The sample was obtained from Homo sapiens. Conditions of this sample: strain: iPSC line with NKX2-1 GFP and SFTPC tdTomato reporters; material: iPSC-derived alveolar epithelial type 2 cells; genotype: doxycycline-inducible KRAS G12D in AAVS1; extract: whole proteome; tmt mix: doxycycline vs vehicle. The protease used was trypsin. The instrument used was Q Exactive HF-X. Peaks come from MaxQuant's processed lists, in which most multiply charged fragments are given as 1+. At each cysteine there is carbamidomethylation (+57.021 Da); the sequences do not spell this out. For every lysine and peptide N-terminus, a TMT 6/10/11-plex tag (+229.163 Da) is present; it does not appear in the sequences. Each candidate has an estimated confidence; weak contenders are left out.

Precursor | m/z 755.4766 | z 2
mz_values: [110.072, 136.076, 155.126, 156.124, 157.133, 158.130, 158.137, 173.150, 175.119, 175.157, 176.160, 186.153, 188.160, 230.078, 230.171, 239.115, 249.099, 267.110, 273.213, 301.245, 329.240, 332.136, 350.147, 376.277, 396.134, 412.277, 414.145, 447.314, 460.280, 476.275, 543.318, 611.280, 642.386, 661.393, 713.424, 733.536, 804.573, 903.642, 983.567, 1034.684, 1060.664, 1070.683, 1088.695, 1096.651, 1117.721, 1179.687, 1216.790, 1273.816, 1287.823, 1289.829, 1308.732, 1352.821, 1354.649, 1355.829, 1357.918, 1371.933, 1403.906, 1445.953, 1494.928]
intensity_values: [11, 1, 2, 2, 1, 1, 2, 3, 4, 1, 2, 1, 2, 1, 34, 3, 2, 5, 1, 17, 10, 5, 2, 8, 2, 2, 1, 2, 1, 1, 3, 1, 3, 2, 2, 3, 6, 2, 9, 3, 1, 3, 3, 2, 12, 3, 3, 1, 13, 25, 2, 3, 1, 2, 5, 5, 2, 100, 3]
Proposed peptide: VM[Oxidation]MVAKK
Estimated probability: 0.85
Elemental formula: C59[13C]12H127N12[15N]3O15S2; Theoretical neutral mass: 1508.9391 Da; Error: -0.3 ppm; Matched intensity: 31%; From protein: Protein disulfide-isomerase A3 (PDIA3, P30101); Residues: 283-289; Organism: Homo sapiens
Identified fragments: 376.277 y1 +K | 733.536 y2 +K | 804.573 y3 +A | 903.642 y4 +V | 1034.684 y5 +M | 329.240 b1 +V | 476.275 b2 +M[Oxidation] | 1117.721 y6-CH4SO | 412.277 b2-CH4SO | 543.318 b3-CH4SO | 642.386 b4-CH4SO | 713.424 b5-CH4SO | 1070.683 b6-CH4SO | 301.245 a1 | 230.171 cleaved tag